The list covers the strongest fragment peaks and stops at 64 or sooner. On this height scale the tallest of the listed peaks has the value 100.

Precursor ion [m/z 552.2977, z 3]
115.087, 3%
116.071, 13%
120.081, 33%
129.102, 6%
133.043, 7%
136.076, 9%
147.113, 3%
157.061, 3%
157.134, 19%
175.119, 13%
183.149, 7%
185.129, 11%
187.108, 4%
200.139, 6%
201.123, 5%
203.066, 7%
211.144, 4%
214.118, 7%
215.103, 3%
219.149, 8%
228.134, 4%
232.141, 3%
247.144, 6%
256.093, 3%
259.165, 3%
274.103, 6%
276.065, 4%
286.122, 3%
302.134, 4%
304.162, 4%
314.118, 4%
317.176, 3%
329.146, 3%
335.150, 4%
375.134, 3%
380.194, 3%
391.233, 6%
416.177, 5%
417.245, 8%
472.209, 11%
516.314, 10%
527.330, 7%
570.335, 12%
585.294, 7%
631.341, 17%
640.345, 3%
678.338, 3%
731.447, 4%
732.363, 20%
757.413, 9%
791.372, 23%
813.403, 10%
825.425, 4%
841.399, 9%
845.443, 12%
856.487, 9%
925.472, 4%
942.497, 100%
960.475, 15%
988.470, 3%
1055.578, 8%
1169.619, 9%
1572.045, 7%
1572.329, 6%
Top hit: LASDVNLPLFLHC[+57.0215]R (prob. 99%)
Molecular formula: C74H119N21O20S; Calculated mass: 1653.8661 Da; Precursor mass error: +3.1 ppm; Cleavages seen: 10 of 13; Protein's organism: Schistosoma mansoni; Measured neutral mass: 1653.871 Da; Order not shown by the fragments: L1-A2, S3-V5
Ions assigned:
y1 +R: 175.119
y2 +C[+57.0215]: 335.150
y3 +H: 472.209
y4 +L: 585.294
y5 +F: 732.363
y6 +L: 845.443
y7 +P: 942.497
y8 +L: 1055.578
y9 +N: 1169.619
b2 +LA: 185.129
y7-NH3: 925.472
a2: 157.134
int LP-CO: 183.149
int DV-CO: 187.108
int NL-CO: 200.139
int SD: 203.066
int LP: 211.144
int VN: 214.118
int DV: 215.103
int NL: 228.134
int ASD-H2O: 256.093
int ASD: 274.103
int SDV: 302.134
int DVN: 329.146
int SDVN: 416.177
imm(F): 120.081
imm(C(cam)): 133.043

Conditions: Source organism: Schistosoma mansoni. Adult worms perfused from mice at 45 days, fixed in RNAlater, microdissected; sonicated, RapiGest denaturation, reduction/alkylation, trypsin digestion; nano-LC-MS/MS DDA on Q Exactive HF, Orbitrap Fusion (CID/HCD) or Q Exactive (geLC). The sample was digested using trypsin.